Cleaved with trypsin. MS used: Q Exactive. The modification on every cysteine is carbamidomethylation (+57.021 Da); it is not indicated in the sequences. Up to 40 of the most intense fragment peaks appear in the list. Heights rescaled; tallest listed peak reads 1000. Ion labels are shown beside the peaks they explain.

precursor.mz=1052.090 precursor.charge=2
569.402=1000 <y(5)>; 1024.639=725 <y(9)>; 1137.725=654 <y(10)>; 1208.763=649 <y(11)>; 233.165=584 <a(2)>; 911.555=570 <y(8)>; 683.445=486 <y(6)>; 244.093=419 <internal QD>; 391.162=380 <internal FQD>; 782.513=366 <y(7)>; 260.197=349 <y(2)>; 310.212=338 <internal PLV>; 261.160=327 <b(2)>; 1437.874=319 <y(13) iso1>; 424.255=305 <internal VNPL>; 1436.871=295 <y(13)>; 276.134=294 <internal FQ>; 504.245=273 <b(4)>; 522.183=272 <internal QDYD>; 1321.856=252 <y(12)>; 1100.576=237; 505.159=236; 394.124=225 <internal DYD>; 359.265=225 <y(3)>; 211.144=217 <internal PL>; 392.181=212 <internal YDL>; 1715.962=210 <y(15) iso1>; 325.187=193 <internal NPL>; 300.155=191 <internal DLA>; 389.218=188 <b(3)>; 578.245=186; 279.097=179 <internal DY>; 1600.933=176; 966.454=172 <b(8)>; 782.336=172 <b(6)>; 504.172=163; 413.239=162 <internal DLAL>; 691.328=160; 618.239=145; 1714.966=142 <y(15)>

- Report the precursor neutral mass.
  Mass (neutral) 2102.165 Da, computed as (m/z − 1.00728) × 2.

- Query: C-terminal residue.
  Residue: lysine (K).

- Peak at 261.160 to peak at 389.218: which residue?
  The distance between the peaks is 128.058, which fits the residue mass of glutamine (Q), 128.059.

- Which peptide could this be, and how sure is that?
  LFQDYDLALLEVNPLVIK 0.99